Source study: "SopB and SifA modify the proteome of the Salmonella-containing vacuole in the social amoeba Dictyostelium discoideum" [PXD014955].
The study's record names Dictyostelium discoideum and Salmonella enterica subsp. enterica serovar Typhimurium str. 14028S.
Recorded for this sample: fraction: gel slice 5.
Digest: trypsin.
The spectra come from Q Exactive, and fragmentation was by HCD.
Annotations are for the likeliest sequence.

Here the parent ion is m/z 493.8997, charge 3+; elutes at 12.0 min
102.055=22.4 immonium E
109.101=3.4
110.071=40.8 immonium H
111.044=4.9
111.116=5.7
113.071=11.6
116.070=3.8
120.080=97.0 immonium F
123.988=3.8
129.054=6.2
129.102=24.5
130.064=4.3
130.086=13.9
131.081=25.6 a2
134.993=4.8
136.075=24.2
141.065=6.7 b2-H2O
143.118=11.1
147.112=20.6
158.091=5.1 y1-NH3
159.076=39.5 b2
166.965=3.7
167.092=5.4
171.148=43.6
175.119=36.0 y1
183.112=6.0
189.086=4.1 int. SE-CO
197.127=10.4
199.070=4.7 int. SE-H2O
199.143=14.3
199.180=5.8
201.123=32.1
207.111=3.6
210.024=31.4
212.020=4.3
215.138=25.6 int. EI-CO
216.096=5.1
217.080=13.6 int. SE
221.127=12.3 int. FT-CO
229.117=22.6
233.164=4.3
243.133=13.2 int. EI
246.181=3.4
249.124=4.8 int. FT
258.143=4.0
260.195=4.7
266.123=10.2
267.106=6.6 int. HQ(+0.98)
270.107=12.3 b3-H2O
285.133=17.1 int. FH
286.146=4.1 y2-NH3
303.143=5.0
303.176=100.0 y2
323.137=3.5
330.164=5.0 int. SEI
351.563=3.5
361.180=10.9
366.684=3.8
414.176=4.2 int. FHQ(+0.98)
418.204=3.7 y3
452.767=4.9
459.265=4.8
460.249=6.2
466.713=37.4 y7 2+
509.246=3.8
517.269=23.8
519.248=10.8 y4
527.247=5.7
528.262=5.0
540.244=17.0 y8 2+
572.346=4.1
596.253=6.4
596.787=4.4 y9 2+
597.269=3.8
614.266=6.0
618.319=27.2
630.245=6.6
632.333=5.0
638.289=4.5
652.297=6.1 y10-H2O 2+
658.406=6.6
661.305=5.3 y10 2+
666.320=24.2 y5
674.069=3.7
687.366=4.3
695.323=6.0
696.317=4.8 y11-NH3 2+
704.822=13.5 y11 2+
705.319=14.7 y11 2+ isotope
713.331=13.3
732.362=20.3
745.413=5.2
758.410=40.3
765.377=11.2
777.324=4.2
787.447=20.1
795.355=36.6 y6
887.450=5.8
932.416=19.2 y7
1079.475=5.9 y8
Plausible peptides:
  ASEIFHQ(+0.98)FTDQR (0.99)
Molecular formula: C65H94N18O22
Monoisotopic mass: 1478.6790 Da
Mass error: -1.2 ppm
Protein: Protein VASP homolog (vasp, Q5TJ65)
Protein positions: 72-83
Species: Dictyostelium discoideum
Observed mass: 1478.677 Da
Residues whose order the peaks leave open: none